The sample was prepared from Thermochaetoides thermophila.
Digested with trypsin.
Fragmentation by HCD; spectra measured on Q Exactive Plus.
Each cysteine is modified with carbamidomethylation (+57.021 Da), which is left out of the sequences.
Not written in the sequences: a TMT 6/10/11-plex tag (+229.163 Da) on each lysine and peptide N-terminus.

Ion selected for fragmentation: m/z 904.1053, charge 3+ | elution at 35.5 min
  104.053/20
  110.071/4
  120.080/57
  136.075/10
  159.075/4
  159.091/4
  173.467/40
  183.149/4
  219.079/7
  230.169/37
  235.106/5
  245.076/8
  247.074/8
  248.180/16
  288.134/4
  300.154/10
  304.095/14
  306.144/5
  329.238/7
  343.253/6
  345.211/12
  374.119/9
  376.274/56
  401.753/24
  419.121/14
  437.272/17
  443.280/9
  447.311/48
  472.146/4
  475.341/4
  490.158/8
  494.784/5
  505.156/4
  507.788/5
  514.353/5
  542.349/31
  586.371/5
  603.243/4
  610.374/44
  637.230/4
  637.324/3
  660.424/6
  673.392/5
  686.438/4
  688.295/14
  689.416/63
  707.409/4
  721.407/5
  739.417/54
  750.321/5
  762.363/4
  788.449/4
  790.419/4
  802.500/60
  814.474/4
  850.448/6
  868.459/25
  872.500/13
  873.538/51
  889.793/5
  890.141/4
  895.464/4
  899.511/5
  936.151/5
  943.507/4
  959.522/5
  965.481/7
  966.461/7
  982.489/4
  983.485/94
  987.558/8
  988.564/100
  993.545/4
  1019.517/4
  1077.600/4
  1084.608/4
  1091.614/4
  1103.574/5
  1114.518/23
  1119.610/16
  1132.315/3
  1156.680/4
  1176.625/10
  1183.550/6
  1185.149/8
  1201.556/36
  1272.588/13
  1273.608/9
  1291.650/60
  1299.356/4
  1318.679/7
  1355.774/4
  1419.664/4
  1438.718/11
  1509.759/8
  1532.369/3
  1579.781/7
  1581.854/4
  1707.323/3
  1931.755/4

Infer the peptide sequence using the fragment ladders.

Precursor at m/z 904.1053 and 3+, hence neutral mass 2709.294 Da.

Start at 19.018 (water plus a proton) and follow the y series from the C-terminus:
y1 376.274: +357.256 = K(+229.16)
y2 447.311: +71.037 = A
y3 610.374: +163.063 = Y
y4 739.417: +129.043 = E
y5 868.459: +129.042 = E
y6 983.485: +115.026 = perhaps D
y7 1114.518: +131.033 = M
y8 1201.556: +87.038 = S
y9 1272.588: +71.032 = A
y10 1419.664: +147.076 = F
Final y -> MH+: 1290.64 = an unassigned stretch

b series from the N-terminal end, starting value H+ (1.007):
b1 329.238: +328.231 = V with the terminal +229.16
b2 443.280: +114.042 = N
b3 542.349: +99.069 = V
b4 689.416: +147.067 = F
b5 802.500: +113.084 = L/I
b6 873.538: +71.038 = A
b7 988.564: +115.026 = D
b8 1119.610: +131.046 = M
b9 1176.625: +57.015 = G
b10 1291.650: +115.025 = D
b11 1438.718: +147.068 = F
b12 1509.759: +71.041 = A

From these steps alone: VNVFLADMGDFASM<115.026>EEYAK. L stands for leucine or isoleucine, which have the same mass.

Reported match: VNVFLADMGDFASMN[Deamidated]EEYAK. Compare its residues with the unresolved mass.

N[Deamidated] accounts for the 115.026 gap (calc. 115.027).
The whole peptide comes to 2709.307 Da, against 2709.294 measured.

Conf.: confident
Annotated peaks:
* 104.053 = immonium M
* 120.080 = immonium F
* 136.075 = immonium Y
* 159.075 = internal AS
* 219.079 = internal SM
* 230.169 = tag ion
* 235.106 = internal YA
* 245.076 = internal N[Deamidated]E
* 247.074 = internal DM
* 288.134 = internal FAS-H2O
* 300.154 = internal LAD
* 304.095 = internal DMG
* 306.144 = internal FAS
* 329.238 = b(1)
* 374.119 = internal N[Deamidated]EE
* 376.274 = y(1)
* 419.121 = internal DMGD
* 443.280 = b(2)
* 447.311 = y(2)
* 505.156 = internal MN[Deamidated]EE
* 514.353 = a(3)
* 542.349 = b(3)
* 610.374 = y(3)
* 689.416 = b(4)
* 721.407 = y(4)-H2O
* 739.417 = y(4)
* 802.500 = b(5)
* 850.448 = y(5)-H2O
* 868.459 = y(5)
* 873.538 = b(6)
* 965.481 = y(6)-H2O
* 966.461 = y(6)-NH3
* 983.485 = y(6)
* 988.564 = b(7)
* 1091.614 = a(8)
* 1114.518 = y(7)
* 1119.610 = b(8)
* 1176.625 = b(9)
* 1183.550 = y(8)-H2O
* 1201.556 = y(8)
* 1272.588 = y(9)
* 1291.650 = b(10)
* 1419.664 = y(10)
* 1438.718 = b(11)
* 1509.759 = b(12)